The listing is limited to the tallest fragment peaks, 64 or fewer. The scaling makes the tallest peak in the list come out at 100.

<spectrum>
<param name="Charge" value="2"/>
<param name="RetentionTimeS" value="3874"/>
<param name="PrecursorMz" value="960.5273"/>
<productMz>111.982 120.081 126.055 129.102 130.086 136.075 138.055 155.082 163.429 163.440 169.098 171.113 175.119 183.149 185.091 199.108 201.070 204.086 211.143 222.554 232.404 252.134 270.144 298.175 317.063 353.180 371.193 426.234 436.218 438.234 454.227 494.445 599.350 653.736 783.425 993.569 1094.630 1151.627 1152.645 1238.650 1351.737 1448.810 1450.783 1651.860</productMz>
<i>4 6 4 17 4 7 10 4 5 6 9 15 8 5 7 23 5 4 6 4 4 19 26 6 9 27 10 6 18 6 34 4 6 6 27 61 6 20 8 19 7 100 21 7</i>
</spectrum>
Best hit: TPATTPLSGTPLPSPVVER, near certain
PTMs: none
Chemical formula: C85H142N22O28
Monoisotopic mass: 1919.0364 Da
Mass error: +1.9 ppm
Intensity explained: 72%
Bonds covered: 12 of 18
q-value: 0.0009
Measured neutral mass: 1919.040 Da
Ion assignments: internal-PA (169.098); a2 (171.113); y1 (175.119); internal-PL-CO (183.149); internal-PS (185.091); b2 (199.108); internal-PL (211.143); b3-H2O (252.134); b3 (270.144); internal-PLS (298.175); b4-H2O (353.180); b4 (371.193); b5-H2O (454.227); y5 (599.350); y7 (783.425); y9 (993.569); y10 (1094.630); y11 (1151.627); y12 (1238.650); y13 (1351.737); y14 (1448.810)

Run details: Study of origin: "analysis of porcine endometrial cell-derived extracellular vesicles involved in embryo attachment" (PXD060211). The sample material stems from Sus scrofa domesticus. Experimental condition: strain: primary endometrial cells; material: extracellular vesicles from cell culture medium; medium: DMEM without fetal bovine serum. Digestion of the proteins employed trypsin. MS/MS acquired on Q Exactive.